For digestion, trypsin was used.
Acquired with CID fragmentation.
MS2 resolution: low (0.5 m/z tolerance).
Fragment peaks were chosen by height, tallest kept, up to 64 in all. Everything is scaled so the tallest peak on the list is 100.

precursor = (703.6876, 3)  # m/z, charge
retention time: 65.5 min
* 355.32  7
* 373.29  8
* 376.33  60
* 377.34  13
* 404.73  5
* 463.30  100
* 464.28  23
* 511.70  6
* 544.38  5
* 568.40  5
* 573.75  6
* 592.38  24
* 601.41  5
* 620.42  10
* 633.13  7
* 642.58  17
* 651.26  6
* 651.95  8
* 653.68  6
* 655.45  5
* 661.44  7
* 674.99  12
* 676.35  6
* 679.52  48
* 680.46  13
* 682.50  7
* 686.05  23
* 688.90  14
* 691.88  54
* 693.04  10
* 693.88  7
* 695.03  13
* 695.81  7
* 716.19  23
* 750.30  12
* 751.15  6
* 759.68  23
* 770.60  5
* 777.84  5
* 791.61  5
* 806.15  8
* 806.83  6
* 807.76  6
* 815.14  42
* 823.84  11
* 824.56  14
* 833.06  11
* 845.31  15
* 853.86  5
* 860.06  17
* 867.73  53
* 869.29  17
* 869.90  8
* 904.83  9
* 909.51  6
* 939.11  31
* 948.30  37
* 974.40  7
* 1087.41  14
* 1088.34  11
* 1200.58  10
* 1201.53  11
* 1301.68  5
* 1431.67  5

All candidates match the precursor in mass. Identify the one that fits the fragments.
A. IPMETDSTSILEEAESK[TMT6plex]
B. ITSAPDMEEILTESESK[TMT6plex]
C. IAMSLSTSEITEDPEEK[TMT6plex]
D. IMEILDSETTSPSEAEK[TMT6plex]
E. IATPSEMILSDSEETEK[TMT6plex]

Answer: B (ITSAPDMEEILTESESK[TMT6plex]). Ion matches (b and y): 3 for A, 19 for B, 3 for C, 1 for D and 1 for E.

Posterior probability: 0.99
Assigned peaks:
355.32 b4-H2O
373.29 b4
376.33 y1
377.34 y1 M+1
404.73 y5(2+)
463.30 y2
464.28 y2 M+1
511.70 y7(2+)
544.38 b10(2+)
568.40 y8(2+)
592.38 y3
633.13 y9(2+)
642.58 b12-H2O(2+)
651.26 b12(2+)
661.44 y4-H2O
679.52 y4
680.46 y4 M+1
716.19 b7 or b13(2+)
750.30 b14-H2O(2+)
759.68 b14(2+)
815.14 b15-H2O(2+)
823.84 b15(2+)
845.31 b8
860.06 y13-H2O(2+)
867.73 b16(2+)
869.29 y13(2+)
904.83 y14(2+)
909.51 y6
939.11 y15-H2O(2+)
948.30 y15(2+)
974.40 b9
1087.41 b10
1088.34 b10 M+1
1200.58 b11
1301.68 b12